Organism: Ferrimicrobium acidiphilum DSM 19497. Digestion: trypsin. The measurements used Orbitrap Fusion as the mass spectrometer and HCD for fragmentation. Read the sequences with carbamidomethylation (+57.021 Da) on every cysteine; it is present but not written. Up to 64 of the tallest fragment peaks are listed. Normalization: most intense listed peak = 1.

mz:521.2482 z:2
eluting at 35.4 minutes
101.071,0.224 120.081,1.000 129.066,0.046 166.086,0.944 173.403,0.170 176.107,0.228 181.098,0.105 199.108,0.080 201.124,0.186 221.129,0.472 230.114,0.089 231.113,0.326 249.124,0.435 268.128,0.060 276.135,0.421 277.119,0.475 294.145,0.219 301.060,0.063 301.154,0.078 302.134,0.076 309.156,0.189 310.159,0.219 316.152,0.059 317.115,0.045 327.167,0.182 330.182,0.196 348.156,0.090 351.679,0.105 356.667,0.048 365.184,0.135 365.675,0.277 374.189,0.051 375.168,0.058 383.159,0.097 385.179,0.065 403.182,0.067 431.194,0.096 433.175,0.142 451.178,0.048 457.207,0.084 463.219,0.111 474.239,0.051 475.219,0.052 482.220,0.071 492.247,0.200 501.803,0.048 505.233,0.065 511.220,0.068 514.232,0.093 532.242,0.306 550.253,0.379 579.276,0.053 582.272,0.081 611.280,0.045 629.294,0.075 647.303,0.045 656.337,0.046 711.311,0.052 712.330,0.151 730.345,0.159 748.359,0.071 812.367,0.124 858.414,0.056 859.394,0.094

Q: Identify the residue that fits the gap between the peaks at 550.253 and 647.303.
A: Gap: 97.050 | Match: proline (P) | Residue mass: 97.053

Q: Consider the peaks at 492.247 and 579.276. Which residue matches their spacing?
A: The observed gap, 87.029, agrees with the residue mass of serine (S), 87.032.

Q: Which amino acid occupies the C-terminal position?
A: Phenylalanine, written F.

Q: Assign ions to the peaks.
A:
101.071 Imm-Q
120.081 Imm-F
166.086 y1
181.098 internal PT-H2O
199.108 internal PT
201.124 internal TV
221.129 a2
230.114 internal TQ
231.113 b2-H2O
249.124 b2
276.135 y2-H2O
277.119 y2-NH3
294.145 y2
302.134 internal VDS
309.156 internal PTQ-H2O
316.152 internal TVD
327.167 internal PTQ
330.182 b3-H2O
403.182 internal TVDS
463.219 b4
474.239 y4-H2O
475.219 y4-NH3
492.247 y4
532.242 b5-H2O
550.253 b5
579.276 y5
629.294 b6-H2O
647.303 b6
730.345 b7-H2O
748.359 b7
859.394 b8-NH3

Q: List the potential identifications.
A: FTVDSPTQF
Confidence: 99%
Runners-up: none found

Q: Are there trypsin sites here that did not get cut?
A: None.

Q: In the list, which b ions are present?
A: b2, b4, b5, b6 and b7.

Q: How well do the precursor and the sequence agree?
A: With a calculated m/z of 521.2480, the error comes to +0.4 ppm.